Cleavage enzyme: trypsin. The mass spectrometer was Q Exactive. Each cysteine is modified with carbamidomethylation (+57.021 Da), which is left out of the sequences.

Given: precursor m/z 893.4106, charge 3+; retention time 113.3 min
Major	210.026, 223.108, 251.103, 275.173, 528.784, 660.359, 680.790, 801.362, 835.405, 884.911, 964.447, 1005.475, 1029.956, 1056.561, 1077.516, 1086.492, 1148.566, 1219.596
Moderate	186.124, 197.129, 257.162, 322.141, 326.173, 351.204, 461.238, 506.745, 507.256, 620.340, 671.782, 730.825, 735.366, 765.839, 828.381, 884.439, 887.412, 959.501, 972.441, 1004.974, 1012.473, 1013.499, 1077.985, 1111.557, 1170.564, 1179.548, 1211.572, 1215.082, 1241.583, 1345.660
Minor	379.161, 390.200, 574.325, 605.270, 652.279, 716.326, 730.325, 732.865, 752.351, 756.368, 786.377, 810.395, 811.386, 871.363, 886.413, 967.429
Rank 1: SYAGKIDGDSESQVAAIETCIADGAK with a sodium ion in place of a proton (+21.982 Da); the site is not settled
Probability: 0.90
Annotation:
y3	275.173
y4	390.200
y5	461.238
y6	574.325
y8	835.405
y9	964.447
y10	1077.516
y11	1148.566
y12	1219.596
y17(2+)	886.413
y19(2+)	972.441
y20(2+)	1029.956
y21(2+)	1086.492
y23(3+)	786.377
b2	251.103
b3	322.141
b4	379.161
b5	507.256
b6	620.340
b7	735.366
b13(2+)	680.790
b14(2+)	730.325
b15(2+)	765.839
b16(2+)	801.362
y3-H2O	257.162
y21-NH3(2+)	1077.985
b13-H2O(2+)	671.782
a2	223.108
parent-H2O(3+)	887.412
internal GK	186.124
b14(2+) 13C	730.825